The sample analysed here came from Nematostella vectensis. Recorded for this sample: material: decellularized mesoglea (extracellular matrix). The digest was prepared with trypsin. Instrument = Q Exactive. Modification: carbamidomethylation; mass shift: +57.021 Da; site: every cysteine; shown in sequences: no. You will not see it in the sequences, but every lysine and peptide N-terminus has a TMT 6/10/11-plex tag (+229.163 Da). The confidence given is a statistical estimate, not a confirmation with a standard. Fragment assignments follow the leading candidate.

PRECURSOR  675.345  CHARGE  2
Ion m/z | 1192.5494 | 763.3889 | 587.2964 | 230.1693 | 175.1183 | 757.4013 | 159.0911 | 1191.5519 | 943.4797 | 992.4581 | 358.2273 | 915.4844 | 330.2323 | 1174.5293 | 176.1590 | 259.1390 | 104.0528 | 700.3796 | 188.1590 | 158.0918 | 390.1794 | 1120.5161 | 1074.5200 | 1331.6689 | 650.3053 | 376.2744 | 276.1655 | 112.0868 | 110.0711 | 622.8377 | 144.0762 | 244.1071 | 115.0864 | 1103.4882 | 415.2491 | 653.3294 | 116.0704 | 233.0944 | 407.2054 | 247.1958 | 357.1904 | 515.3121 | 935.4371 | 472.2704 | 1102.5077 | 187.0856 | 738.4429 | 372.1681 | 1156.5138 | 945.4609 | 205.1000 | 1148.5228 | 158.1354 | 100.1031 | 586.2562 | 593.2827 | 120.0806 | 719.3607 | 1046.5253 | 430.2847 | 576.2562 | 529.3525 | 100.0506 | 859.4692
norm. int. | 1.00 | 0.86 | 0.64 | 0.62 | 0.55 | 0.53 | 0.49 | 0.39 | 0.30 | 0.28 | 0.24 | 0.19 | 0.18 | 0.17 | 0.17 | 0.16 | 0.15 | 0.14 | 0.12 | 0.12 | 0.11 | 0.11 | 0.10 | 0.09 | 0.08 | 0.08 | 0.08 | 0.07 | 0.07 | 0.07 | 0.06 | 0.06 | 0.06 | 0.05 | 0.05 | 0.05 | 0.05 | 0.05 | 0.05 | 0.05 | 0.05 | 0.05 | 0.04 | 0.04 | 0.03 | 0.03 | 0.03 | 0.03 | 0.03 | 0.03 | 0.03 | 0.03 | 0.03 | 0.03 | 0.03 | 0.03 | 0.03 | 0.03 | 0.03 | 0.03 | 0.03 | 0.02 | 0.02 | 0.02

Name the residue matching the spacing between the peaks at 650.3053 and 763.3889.
The gap equals 113.0836 and corresponds to leucine or isoleucine (L/I), which has a residue mass of 113.0841.

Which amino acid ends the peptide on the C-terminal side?
Arginine [R].

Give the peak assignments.
y1+ 175.1183
y2+ 276.1655
y3+ 407.2054
y4+ 593.2827
y5+ 650.3053
y6+ 763.3889
y8+ 935.4371
y9+ 992.4581
b1+ 358.2273
b2+ 415.2491
b3+ 472.2704
b4+ 587.2964
b5+ 700.3796
b6+ 757.4013
b7+ 943.4797
b8+ 1074.5200
y1-NH3+ 158.0918
y2-NH3+ 259.1390
y3-NH3+ 390.1794
y4-NH3+ 576.2562
a1+ 330.2323
a7+ 915.4844
a8+ 1046.5253
internal MT-CO 205.1000
internal MT 233.0944
internal GW 244.1071
internal LGW 357.1904
immonium M 104.0528
immonium R-NH3 112.0868
immonium W 159.0911
intact tag 230.1693

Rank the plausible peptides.
QGGDLGWMTR
Posterior probability: 99%
Other contenders: none

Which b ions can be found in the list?
b1, b2, b3, b4, b5, b6, b7 and b8.